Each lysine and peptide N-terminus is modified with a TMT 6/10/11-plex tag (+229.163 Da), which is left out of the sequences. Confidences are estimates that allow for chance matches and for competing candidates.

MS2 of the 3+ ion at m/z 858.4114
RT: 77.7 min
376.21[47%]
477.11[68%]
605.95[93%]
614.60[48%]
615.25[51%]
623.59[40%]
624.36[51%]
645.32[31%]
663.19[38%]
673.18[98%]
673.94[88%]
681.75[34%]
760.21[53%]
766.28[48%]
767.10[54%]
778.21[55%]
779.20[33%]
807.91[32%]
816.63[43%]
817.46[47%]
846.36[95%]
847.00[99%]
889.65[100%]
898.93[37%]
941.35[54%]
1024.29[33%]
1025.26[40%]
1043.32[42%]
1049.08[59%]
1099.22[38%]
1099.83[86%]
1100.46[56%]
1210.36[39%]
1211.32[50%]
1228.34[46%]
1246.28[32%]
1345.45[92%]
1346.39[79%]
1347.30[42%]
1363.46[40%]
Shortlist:
1. QYANDN(-17.03)GVDGVWTYDDATK (very low)
2. QYAN(-17.03)DNGVDGVWTYDDATK (very low)
3. Q(-17.03)YANDNGVDGVWTYDDATK (very low)
Neutral mass: 2572.212 Da
Assigned peaks for the first candidate:
673.18	b11++
1345.45	b11+
1346.39	b11+ M+1
477.11	y2+
1049.08	b17++
778.21	y5+
941.35	y6+
766.28	b12++
614.60	b10-H2O++ or y8++
376.21	y1+
816.63	b13++
623.59	b10++
1099.22	b18++
663.19	y4+
779.20	y5+ M+1
807.91	b13-H2O++

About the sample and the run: Organism: Homo sapiens. Sample details: strain: WM3918; material: melanoma cells; genotype: CRKL overexpression; extract: anti-V5 immunoprecipitation; multiplexed groups: V5-tagged CRKL bait (6 replicates) and untagged CRKL control (5 replicates). The digestion used trypsin. Mass spectrometer: Orbitrap Fusion Lumos. Fragmentation method: CID. The fragment scans are low resolution (about ±0.5 m/z).